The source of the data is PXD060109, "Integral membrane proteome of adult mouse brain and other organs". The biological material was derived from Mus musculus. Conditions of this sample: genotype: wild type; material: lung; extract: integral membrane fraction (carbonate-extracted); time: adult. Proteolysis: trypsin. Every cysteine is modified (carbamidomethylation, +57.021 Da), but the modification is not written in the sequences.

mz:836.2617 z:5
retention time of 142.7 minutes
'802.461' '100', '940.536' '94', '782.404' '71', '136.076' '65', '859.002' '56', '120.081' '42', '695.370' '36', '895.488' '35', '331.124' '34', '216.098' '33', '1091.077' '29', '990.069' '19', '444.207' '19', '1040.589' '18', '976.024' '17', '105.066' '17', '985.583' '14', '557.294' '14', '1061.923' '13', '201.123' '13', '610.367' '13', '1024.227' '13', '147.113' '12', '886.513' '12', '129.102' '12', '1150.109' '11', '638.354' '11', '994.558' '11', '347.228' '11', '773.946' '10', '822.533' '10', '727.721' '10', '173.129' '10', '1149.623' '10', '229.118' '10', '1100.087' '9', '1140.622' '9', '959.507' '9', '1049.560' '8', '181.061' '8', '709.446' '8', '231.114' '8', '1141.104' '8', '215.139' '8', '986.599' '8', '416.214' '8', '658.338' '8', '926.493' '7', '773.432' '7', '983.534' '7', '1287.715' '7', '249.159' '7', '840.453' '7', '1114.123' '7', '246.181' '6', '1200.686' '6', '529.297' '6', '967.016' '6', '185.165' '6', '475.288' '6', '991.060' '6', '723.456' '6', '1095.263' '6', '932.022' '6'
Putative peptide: SQDLLTSLTKLSKEYGSVFTVYLGSRPVIVLSGYQTVK, 99%
Bond coverage: 26 of 37 | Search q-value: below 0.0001 | Taxon: Mus musculus | Measured neutral mass: 4176.272 Da
Fragment ions:
120.081	imm F
129.102	y1-H2O
136.076	imm Y
147.113	y1
173.129	int. SL-CO
201.123	int. SL
215.139	int. LT
216.098	b2
229.118	int. DL
246.181	y2
331.124	b3
347.228	y3
416.214	a4
444.207	b4
475.288	y4
529.297	a5
557.294	b5
638.354	y5
658.338	b6
695.370	y6
773.946	y14^2
782.404	y7
802.461	y15^2
840.453	b8-H2O
859.002	y16^2
895.488	y8
926.493	b17^2
932.022	y17-NH3^2
940.536	y17^2
959.507	b9
967.016	b18-H2O^2
976.024	b18^2
990.069	y18^2
994.558	y9
1024.227	b28^3
1040.589	y19^2
1049.560	b19^2
1061.923	b29^3
1091.077	b20-H2O^2
1100.087	b20^2
1114.123	y20^2
1140.622	b21-H2O^2
1141.104	b21-NH3^2
1149.623	b21^2
1200.686	b11
1287.715	b12